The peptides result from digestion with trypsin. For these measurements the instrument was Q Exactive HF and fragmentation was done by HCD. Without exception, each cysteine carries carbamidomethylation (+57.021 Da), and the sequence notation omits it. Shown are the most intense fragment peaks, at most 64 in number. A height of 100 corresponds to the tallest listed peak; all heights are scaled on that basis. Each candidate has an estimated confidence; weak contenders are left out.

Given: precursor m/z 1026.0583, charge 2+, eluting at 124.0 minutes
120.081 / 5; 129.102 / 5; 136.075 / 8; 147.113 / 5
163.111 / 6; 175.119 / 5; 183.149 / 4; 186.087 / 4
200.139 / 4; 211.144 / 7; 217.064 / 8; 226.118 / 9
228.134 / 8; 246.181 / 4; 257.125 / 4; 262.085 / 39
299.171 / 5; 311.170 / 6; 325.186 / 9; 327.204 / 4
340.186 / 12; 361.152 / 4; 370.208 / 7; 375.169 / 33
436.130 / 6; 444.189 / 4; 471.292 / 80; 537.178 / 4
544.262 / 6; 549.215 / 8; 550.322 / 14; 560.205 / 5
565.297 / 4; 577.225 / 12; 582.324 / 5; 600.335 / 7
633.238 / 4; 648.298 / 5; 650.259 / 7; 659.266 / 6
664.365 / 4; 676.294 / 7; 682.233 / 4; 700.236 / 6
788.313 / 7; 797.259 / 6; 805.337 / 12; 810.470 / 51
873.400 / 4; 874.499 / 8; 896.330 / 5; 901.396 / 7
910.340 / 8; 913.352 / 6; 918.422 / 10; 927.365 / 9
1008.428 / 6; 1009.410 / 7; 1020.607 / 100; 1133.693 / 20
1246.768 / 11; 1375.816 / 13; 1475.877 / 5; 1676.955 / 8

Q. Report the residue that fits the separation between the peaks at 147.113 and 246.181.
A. Gap of 99.068 observed, consistent with residue mass 99.068 for valine (V).

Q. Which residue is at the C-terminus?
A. K, lysine.

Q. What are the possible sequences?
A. M[+15.9949]NLSDVELIPLPLEPQVK - 99%

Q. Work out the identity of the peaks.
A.
129.10: y1-H2O
147.11: y1
183.15: int IP-CO
200.14: int NL-CO
211.14: int IP
226.12: int PQ
228.13: int NL
246.18: y2
262.09: b2
311.17: b3-CH4SO
325.19: int PQV
340.19: int PLE
375.17: b3
444.19: b4-H2O
471.29: y4
550.32: int PLPLE
560.21: b5-NH3
565.30: int PLEPQ
577.23: b5
582.32: y5-H2O
600.34: y5
648.30: a6
659.27: b6-NH3
664.37: int PLEPQV
676.29: b6
788.31: b7-NH3
805.34: b7
810.47: y7
901.40: b8-NH3
918.42: b8
1020.61: y9
1133.69: y10
1246.77: y11
1375.82: y12
1676.96: y15

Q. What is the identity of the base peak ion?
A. The peak at m/z 1020.607 is the ion y9, which here means the last 9 residues (PLPLEPQVK), charge 1+.

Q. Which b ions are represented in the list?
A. b2, b3, b5, b6, b7 and b8.